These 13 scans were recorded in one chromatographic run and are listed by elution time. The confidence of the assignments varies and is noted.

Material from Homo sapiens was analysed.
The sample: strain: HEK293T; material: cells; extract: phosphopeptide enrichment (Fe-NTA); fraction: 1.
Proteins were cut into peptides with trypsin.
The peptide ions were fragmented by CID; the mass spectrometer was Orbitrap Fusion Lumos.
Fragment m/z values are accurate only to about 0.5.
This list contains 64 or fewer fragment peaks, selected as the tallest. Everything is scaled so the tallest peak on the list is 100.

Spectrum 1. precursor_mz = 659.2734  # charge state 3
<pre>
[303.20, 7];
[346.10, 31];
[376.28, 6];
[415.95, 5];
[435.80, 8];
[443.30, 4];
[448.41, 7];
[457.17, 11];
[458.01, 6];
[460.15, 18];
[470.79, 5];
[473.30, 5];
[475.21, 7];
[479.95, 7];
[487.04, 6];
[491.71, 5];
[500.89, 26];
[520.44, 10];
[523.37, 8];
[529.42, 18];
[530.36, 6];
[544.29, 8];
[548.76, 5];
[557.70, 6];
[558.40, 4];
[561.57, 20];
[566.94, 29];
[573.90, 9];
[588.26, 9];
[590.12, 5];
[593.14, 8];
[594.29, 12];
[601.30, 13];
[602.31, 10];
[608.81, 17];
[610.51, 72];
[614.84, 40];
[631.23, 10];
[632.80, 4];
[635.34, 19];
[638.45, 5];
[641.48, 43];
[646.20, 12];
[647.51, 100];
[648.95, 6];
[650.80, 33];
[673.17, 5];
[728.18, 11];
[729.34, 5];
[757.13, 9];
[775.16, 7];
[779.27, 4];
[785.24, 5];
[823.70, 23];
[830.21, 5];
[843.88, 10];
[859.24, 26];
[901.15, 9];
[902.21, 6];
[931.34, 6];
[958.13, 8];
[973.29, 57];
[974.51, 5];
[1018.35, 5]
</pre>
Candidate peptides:
- (+229.16)-VDDSPSTSGGS(+79.97)SDGDQR (confidence 40%)
- (+229.16)-VDDSPSTSGGSS(+79.97)DGDQR (confidence 35%)
- (+229.16)-VDDSPSTS(+79.97)GGSSDGDQR (confidence 15%)
Annotated peaks for the first candidate: {"b11-H2O++": 641.48, "b10++": 566.94, "b8-H2O++": 500.89, "b9-H2O++": 529.42, "b11-H3PO4++": 601.30, "b4": 646.20, "y4-H2O": 457.17, "y8 or b16++": 901.15, "y11++": 573.90, "y10++": 523.37, "y9++": 479.95, "y2": 303.20, "y4": 475.21, "b7": 931.34, "y5": 590.12, "b8": 1018.35}

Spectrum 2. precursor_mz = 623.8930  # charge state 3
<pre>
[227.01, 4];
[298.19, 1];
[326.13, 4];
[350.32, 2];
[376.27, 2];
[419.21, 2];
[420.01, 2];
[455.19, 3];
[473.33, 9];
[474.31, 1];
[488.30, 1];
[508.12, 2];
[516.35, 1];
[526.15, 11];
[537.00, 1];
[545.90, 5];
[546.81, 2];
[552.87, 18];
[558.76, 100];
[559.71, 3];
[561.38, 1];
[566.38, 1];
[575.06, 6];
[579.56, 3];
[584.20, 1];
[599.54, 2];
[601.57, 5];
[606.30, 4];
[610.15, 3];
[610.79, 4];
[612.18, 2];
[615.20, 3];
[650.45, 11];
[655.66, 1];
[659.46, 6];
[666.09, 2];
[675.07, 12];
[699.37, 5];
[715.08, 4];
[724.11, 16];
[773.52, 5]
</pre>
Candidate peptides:
- (+42.01)-S(+79.97)DVEENNFEGRES(+79.97)R (confidence 90%)
Calculated mass: 1868.6615 Da | Mass error: -2.3 ppm | Share of listed intensity explained: 30% | Stretches of unproven order: S1-D2, E5-R14
Annotated peaks: {"b4": 552.87, "y11++": 724.11, "y11-H3PO4++": 675.07, "y10-H2O++": 650.45, "y10++": 659.46, "y9-H3PO4++": 545.90, "y12++": 773.52, "b2-H3PO4": 227.01, "b3-H3PO4": 326.13, "b4-H3PO4": 455.19}

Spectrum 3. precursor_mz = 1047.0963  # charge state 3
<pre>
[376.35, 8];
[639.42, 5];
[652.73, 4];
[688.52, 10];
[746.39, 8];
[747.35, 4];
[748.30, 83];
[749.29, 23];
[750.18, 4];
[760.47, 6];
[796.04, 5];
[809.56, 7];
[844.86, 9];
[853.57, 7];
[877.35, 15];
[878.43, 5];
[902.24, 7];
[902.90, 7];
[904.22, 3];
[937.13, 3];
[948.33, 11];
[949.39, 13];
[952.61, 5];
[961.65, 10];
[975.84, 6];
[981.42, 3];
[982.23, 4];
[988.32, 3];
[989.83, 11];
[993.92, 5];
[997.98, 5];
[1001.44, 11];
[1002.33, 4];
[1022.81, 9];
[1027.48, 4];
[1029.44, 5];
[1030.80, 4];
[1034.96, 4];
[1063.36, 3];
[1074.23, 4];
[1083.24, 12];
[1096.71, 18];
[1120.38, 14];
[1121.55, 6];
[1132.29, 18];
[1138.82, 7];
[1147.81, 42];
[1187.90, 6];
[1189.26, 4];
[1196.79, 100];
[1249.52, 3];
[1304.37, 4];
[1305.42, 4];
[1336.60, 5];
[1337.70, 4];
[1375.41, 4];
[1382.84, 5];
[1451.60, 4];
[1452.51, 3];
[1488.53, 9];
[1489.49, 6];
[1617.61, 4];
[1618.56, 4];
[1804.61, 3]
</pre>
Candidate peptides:
- (+229.16)-DHFYS(+79.97)DDDAIEADSEGDAEPC(+57.02)DK(+229.16) (confidence 98%)
Calculated mass: 3138.2691 Da | Mass error: -0.6 ppm | Share of listed intensity explained: 80% | Stretches of unproven order: D1-D6, P20-D22
Annotated peaks: {"b19++": 1196.79, "y4": 748.30, "b19-H3PO4++": 1147.81, "y4 iso1": 749.29, "b18++": 1132.29, "b17++": 1096.71, "y5": 877.35, "y8": 1120.38, "b18-H3PO4++": 1083.24, "y6": 948.33, "b16-H3PO4++": 989.83, "b15-H2O++": 1001.44, "b15-H3PO4++": 961.65, "b9++": 688.52, "b10": 1488.53, "b12++": 844.86, "y1": 376.35, "b13-H3PO4++": 853.57, "b13++": 902.24, "y8 iso1": 1121.55, "b10 iso1": 1489.49, "y16++": 975.84, "b11-H3PO4++": 760.47, "y5 iso1": 878.43, "y10": 1336.60, "b9-H3PO4++": 639.42, "b12-H3PO4++": 796.04, "b9": 1375.41, "b8++": 652.73, "b6": 1074.23, "b11": 1617.61, "b11 iso1": 1618.56, "y10 iso1": 1337.70, "b8": 1304.37, "b7": 1189.26, "y11": 1451.60, "b8 iso1": 1305.42, "y11 iso1": 1452.51, "y7": 1063.36, "y9": 1249.52}

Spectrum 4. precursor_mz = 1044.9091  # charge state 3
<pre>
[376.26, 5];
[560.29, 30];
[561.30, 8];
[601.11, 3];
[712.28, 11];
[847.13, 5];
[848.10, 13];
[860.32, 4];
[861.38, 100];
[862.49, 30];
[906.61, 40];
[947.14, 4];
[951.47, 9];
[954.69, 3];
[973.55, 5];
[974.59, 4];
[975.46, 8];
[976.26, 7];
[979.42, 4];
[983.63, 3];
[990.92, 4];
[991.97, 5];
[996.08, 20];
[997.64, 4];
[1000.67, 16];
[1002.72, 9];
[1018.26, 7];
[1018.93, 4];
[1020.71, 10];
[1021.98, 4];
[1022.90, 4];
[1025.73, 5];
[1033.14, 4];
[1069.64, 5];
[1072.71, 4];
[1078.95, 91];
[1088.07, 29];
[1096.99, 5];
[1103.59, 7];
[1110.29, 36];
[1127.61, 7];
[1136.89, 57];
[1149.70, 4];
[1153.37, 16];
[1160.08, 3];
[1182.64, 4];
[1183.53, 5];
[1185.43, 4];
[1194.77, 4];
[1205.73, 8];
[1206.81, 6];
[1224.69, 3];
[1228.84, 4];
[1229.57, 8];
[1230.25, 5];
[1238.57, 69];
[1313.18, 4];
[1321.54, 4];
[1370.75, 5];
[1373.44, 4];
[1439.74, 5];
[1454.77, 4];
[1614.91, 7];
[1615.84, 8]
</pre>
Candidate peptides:
- (+229.16)-GIASTSDPPTANIK(+229.16)PTPVVST(+79.97)PSK(+229.16) (confidence 75%)
- (+229.16)-GIASTSDPPTANIK(+229.16)PTPVVS(+79.97)TPSK(+229.16) (confidence 25%)
Annotated peaks for the first candidate: {"b7": 861.38, "b21-H3PO4++": 1238.57, "y17++": 1136.89, "b14++": 906.61, "b7 iso1": 862.49, "y3": 560.29, "y16++": 1088.07, "b19++": 1153.37, "y3 iso1": 561.30, "b18++": 1103.59, "y8-H3PO4": 1025.73, "y1": 376.26, "b13": 1454.77, "y9": 1224.69}

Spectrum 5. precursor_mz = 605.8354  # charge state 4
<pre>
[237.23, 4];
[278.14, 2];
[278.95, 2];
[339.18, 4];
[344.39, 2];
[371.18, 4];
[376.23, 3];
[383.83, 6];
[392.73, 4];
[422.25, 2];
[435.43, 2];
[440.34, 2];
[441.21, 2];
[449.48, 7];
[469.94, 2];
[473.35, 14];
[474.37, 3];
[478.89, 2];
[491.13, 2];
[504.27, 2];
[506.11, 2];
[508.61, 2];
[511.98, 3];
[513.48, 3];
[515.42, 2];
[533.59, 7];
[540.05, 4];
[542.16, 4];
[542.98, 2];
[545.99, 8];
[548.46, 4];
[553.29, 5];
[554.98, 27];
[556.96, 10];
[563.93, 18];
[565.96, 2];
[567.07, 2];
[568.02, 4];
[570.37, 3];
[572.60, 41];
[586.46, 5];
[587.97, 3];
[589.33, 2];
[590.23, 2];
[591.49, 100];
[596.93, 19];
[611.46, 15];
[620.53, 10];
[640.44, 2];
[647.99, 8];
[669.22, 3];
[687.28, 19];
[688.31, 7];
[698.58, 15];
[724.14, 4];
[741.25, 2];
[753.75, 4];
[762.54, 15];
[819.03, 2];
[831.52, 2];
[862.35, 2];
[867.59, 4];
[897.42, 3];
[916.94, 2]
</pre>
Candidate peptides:
- (+229.16)-TIAATPIQTLPQSQST(+79.97)PK(+229.16) (confidence 80%)
- (+229.16)-TIAATPIQTLPQSQS(+79.97)TPK(+229.16) (confidence 20%)
Annotated peaks for the first candidate: {"y8++": 591.49, "b9-H2O++": 554.98, "b5": 687.28, "b9++": 563.93, "y11++": 762.54, "b10-H2O++": 611.46, "y10++": 698.58, "y2": 473.35, "b10++": 620.53, "y9++": 647.99, "b5 iso1": 688.31, "b4": 586.46, "y13++": 867.59, "y1": 376.23, "y2 iso1": 474.37}

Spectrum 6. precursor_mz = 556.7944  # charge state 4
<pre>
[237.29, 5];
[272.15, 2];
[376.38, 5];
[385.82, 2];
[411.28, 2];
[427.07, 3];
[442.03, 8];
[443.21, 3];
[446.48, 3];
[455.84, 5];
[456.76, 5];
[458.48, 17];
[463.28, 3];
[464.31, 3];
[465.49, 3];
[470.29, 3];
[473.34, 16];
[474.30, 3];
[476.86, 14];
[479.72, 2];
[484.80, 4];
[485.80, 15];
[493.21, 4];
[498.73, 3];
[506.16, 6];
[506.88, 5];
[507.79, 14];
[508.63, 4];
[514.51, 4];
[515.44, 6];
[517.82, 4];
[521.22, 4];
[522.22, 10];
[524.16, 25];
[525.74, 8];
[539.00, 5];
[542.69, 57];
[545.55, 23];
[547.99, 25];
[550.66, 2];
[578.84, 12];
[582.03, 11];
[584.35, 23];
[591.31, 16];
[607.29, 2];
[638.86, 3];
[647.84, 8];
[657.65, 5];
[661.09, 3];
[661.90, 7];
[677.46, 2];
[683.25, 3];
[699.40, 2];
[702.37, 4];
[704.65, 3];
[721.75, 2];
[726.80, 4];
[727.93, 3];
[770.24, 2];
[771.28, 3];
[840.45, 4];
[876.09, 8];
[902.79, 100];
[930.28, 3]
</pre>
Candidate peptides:
- (+229.16)-QPDISC(+57.02)ILGTGGK(+229.16)S(+79.97)PR (confidence 95%)
Calculated mass: 2223.1488 Da | Mass error: -0.2 ppm | Share of listed intensity explained: 21% | Stretches of unproven order: Q1-I4, S5-C6, G9-S14, P15-R16
Annotated peaks: {"y9-H3PO4++": 542.69, "y9++": 591.31, "y11+++ or y8-H3PO4++": 485.80, "b8++": 578.84, "y8-H2O++": 525.74, "y10++": 647.84, "b4": 683.25, "y2": 272.15}

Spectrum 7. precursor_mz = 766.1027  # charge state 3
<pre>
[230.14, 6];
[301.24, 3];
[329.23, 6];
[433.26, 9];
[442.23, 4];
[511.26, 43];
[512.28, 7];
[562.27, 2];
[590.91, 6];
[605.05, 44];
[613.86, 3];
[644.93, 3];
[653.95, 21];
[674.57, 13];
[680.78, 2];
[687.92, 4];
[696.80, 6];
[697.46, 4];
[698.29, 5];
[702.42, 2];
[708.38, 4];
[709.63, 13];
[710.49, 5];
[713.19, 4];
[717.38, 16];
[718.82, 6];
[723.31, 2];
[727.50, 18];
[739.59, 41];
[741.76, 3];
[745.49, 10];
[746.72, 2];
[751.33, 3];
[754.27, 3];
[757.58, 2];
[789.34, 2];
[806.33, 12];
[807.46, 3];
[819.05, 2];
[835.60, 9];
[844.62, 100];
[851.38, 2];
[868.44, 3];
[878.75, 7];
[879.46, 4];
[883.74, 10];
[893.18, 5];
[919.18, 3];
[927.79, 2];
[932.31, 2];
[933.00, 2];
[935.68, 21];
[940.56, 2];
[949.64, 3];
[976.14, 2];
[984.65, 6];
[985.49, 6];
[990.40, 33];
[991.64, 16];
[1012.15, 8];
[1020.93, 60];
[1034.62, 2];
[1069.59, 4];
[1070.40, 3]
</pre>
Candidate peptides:
- (+229.16)-VLS(+79.97)PTAAK(+229.16)PSPFEGK(+229.16) (confidence 99%)
Calculated mass: 2295.2848 Da | Mass error: +0.6 ppm | Share of listed intensity explained: 56% | Stretches of unproven order: P4-A7, P11-F12, G14-K15
Annotated peaks: {"y12++": 844.62, "b8-H3PO4++": 605.05, "b3-H3PO4": 511.26, "y7": 990.40, "y14-H3PO4++": 935.68, "b8++": 653.95, "y8++": 674.57, "y5": 806.33, "b13-H3PO4++": 883.74, "y10++ or b11-H3PO4++": 745.49, "y12-H2O++": 835.60, "y2": 433.26, "b3-H3PO4 iso1": 512.28, "b10-H3PO4++": 696.80, "b1": 329.23, "y14++": 984.65, "b2": 442.23, "b7": 949.64, "a1": 301.24, "b9++": 702.42, "y3": 562.27, "b12-H3PO4++": 819.05}

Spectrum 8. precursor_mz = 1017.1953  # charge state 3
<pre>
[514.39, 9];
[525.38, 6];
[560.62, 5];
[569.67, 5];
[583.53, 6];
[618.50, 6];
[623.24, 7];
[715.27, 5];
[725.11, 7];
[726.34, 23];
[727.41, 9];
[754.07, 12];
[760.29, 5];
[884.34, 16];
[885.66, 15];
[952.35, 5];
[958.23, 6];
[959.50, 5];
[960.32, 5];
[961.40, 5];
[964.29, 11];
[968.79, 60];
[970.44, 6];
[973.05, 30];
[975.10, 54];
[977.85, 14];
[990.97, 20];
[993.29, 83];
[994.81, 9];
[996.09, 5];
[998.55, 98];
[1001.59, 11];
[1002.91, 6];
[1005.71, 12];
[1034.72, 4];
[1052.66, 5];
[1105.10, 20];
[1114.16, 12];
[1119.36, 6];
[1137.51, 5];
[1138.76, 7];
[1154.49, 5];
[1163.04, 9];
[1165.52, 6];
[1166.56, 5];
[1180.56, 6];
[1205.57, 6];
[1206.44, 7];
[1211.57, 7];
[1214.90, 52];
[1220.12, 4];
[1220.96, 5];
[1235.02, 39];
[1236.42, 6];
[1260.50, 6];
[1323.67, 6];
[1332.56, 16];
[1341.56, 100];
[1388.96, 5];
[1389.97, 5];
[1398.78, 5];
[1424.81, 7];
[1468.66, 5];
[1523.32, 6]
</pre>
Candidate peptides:
- (+229.16)-GLNPDGTPALSTLGGFSPASK(+229.16)PSS(+79.97)PR (confidence 65%)
- (+229.16)-GLNPDGTPALSTLGGFSPASK(+229.16)PS(+79.97)SPR (confidence 20%)
- (+229.16)-GLNPDGTPALSTLGGFS(+79.97)PASK(+229.16)PSSPR (confidence 5%)
Annotated peaks for the first candidate: {"b5": 726.34, "y17-NH3++ or y17-H2O++": 990.97, "b7": 884.34, "y21++": 1163.04, "b3": 514.39, "b5 iso1": 727.41, "y5": 623.24, "y5-H3PO4": 525.38, "b10": 1165.52, "b10 iso1": 1166.56, "b9": 1052.66}

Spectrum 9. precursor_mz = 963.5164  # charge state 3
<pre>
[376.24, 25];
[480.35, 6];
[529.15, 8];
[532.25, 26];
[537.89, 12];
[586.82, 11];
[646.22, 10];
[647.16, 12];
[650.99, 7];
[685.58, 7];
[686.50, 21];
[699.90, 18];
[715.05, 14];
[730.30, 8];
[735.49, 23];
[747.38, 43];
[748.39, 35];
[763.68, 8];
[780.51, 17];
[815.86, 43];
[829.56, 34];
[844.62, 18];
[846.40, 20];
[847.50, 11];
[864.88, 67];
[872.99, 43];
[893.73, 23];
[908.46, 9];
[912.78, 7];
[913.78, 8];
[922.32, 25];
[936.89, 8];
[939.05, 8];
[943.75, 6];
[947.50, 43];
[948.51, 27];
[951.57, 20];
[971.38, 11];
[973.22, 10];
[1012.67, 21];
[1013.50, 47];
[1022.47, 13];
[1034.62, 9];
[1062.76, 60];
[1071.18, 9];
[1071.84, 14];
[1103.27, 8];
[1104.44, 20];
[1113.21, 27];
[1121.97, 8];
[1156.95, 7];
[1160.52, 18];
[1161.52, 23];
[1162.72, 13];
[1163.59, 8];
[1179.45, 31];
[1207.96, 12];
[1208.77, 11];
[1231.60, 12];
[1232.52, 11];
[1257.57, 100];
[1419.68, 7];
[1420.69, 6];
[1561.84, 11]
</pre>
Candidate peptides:
- (+229.16)-T(+79.97)K(+229.16)SSDDLLAGMAGGVTVTNGVK(+229.16) (confidence 35%)
- (+229.16)-TK(+229.16)S(+79.97)SDDLLAGMAGGVTVTNGVK(+229.16) (confidence 35%)
- (+229.16)-TK(+229.16)SS(+79.97)DDLLAGMAGGVTVTNGVK(+229.16) (confidence 30%)
Annotated peaks for the first candidate: {"b21++ or a7": 1257.57, "b12++": 864.88, "b17-H2O++": 1062.76, "b16-NH3++ or b16-H2O++": 1013.50, "b12-H3PO4++": 815.86, "y7": 947.50, "b14-H3PO4++": 872.99, "y5": 747.38, "b11++": 829.56, "b19++": 1179.45, "b18-H2O++": 1113.21, "y7 iso1": 948.51, "y3": 532.25, "y1": 376.24, "b15-H3PO4++ or b14++": 922.32, "b13++": 893.73, "b9++": 735.49, "b9-H3PO4++": 686.50, "y6": 846.40, "y10": 1160.52, "b13-H3PO4++": 844.62, "b8++": 699.90, "b11-H3PO4++": 780.51, "b17++": 1071.84, "b10-H3PO4++": 715.05, "b17-H3PO4++ or b16++": 1022.47, "y11": 1231.60, "b20++ or b21-H3PO4++": 1207.96, "b6-H3PO4++": 537.89, "b15++": 971.38, "b6++": 586.82, "y11 iso1": 1232.52, "y6 iso1": 847.50, "y4": 646.22, "b16-H3PO4++": 973.22, "b5++": 529.15, "y5-NH3": 730.30, "b10++": 763.68, "b18++": 1121.97, "y13": 1419.68, "b8-H3PO4++": 650.99, "b14-H2O++": 912.78, "b5-H3PO4++": 480.35, "y13 iso1": 1420.69}

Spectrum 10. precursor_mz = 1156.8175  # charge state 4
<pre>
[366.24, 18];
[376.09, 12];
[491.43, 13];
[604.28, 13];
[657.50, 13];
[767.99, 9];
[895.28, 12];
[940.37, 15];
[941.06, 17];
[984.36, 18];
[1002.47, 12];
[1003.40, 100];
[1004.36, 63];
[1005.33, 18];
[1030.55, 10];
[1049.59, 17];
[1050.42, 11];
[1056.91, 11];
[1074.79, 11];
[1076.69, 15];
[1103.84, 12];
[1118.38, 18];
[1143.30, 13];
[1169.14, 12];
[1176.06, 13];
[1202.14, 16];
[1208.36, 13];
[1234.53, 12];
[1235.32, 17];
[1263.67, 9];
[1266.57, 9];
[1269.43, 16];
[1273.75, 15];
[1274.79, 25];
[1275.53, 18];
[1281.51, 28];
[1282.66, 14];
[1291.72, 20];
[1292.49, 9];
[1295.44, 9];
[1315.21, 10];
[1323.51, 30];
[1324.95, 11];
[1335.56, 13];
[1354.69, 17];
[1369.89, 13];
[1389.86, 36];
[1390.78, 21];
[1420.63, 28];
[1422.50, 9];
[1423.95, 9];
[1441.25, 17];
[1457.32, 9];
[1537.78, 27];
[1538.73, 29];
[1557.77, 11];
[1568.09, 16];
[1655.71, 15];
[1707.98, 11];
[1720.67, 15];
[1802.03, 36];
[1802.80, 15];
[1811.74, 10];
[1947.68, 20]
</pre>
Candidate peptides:
- (+229.16)-TPQNFSVPS(+79.97)PGPLNTPVNPSSVMSPAGSSQAEEQQYLDK(+229.16) (confidence 55%)
- (+229.16)-TPQNFSVPSPGPLNT(+79.97)PVNPSSVMSPAGSSQAEEQQYLDK(+229.16) (confidence 15%)
- (+229.16)-T(+79.97)PQNFSVPSPGPLNTPVNPSSVMSPAGSSQAEEQQYLDK(+229.16) (confidence 5%)
Annotated peaks for the first candidate: {"b7": 1003.40, "b7 iso1": 1004.36, "y24++": 1389.86, "b11-H3PO4": 1323.51, "y8": 1281.51, "b12-H3PO4": 1420.63, "y22++": 1291.72, "y17++": 1049.59, "y15++": 940.37, "y8 iso1": 1282.66, "y3": 604.28, "y2": 491.43, "y9-NH3": 1335.56, "y1": 376.09, "y5": 895.28, "y21++": 1234.53, "y32++ or y33-H3PO4++": 1811.74, "b10-H3PO4": 1266.57, "b26++": 1457.32}

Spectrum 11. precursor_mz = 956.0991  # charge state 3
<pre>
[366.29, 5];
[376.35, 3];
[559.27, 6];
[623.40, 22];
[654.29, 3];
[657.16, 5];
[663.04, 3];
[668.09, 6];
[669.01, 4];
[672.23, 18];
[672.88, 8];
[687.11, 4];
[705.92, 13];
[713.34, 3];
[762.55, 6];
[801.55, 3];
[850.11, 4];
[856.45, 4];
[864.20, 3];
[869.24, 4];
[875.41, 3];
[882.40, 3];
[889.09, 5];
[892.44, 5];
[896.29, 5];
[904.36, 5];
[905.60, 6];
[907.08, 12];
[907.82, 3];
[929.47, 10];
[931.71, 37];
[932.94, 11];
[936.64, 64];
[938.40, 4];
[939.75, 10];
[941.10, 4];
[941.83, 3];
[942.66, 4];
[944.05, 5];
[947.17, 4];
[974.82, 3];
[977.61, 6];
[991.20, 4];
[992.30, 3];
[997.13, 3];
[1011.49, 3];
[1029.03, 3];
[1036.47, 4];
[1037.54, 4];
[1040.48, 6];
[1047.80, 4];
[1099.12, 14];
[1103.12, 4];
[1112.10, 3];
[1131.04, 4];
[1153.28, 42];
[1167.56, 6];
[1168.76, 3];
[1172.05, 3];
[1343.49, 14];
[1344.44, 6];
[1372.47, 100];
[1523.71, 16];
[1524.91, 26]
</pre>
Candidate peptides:
- (+229.16)-FFGNVELMQDLPPASSSC(+57.02)PS(+79.97)MSR (confidence 45%)
- (+229.16)-FFGNVELMQDLPPASSSC(+57.02)PSMS(+79.97)R (confidence 40%)
Annotated peaks for the first candidate: {"y12-H3PO4++": 623.40, "y12++": 672.23, "b11": 1523.71, "y12": 1343.49, "b10++": 705.92, "y16-H2O++": 907.08, "b15-H2O++": 929.47, "y12 iso1": 1344.44, "b8": 1167.56, "b11++": 762.55, "y5-H3PO4": 559.27, "y7": 904.36, "y5": 657.16, "b7": 1036.47, "y8": 991.20, "y15-H3PO4++": 801.55, "y21++": 1172.05, "b8 iso1": 1168.76}

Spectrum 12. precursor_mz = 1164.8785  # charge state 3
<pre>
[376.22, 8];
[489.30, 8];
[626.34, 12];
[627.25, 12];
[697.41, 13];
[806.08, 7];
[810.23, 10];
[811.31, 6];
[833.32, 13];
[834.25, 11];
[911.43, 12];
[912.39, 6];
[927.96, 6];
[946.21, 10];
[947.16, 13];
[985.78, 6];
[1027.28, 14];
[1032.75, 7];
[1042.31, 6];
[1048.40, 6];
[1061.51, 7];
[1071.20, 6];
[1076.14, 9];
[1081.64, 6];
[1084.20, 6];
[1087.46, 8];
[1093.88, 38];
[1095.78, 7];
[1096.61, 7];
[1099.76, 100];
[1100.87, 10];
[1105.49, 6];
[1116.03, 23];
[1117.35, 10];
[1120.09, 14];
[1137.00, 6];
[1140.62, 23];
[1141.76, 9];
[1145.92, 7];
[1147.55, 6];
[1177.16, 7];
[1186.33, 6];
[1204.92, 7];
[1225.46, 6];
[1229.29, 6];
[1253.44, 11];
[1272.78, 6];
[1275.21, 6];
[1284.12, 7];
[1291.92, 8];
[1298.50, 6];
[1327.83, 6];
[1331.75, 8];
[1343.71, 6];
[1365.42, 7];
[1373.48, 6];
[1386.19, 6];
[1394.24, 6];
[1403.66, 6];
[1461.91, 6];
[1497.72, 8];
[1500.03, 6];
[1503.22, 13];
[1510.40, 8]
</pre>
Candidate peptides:
- (+229.16)-SQASMVINS(+79.97)DT(+79.97)DDEEEVSAALTLAHLK(+229.16) (confidence 50%)
- (+229.16)-SQAS(+79.97)MVINSDT(+79.97)DDEEEVSAALTLAHLK(+229.16) (confidence 25%)
- (+229.16)-S(+79.97)QASMVINSDT(+79.97)DDEEEVSAALTLAHLK(+229.16) (confidence 15%)
Annotated peaks for the first candidate: {"b17++": 1120.09, "b6": 833.32, "y4": 697.41, "y10++": 627.25, "y6": 911.43, "y3": 626.34, "y10": 1253.44, "y5": 810.23, "b7": 946.21, "y17++": 1076.14, "b26-H3PO4++": 1510.40, "y1": 376.22, "y2": 489.30, "y8": 1095.78, "y5 iso1": 811.31, "y6 iso1": 912.39, "y15++": 927.96}

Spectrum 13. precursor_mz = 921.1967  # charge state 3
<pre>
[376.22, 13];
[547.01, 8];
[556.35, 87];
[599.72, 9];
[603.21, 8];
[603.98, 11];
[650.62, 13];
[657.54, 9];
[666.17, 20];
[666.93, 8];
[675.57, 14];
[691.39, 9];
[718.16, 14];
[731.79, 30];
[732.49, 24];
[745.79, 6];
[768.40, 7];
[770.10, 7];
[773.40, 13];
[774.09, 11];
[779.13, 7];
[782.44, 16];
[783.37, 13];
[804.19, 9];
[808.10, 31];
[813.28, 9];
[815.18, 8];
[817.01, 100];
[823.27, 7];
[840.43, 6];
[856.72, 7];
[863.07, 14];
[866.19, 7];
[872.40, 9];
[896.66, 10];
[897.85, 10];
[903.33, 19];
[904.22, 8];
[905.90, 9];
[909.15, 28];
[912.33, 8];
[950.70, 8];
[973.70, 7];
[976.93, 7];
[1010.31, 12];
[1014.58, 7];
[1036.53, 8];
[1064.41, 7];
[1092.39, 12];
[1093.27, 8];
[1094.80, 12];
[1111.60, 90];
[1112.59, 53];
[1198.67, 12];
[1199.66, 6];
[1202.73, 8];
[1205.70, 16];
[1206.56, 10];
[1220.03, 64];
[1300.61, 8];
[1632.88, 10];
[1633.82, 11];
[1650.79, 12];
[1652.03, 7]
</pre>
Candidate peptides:
- (+229.16)-LIASS(+79.97)PTLISGITSPPLLDSIK(+229.16) (confidence 70%)
- (+229.16)-LIAS(+79.97)SPTLISGITSPPLLDSIK(+229.16) (confidence 15%)
Annotated peaks for the first candidate: {"b14-H2O++": 817.01, "y8": 1111.60, "y8++": 556.35, "y8 iso1": 1112.59, "b12++": 731.79, "b9": 1205.70, "b13++": 782.44, "b11++": 675.57, "b13-H2O++": 773.40, "y1": 376.22, "y10++": 650.62, "y9": 1198.67, "b8": 1092.39, "b14": 1650.79, "b9 iso1": 1206.56, "y4": 691.39, "y9++": 599.72, "b8 iso1": 1093.27, "b18++": 1036.53, "y7": 1014.58, "y13++": 779.13, "y13-H2O++": 770.10, "y9 iso1": 1199.66}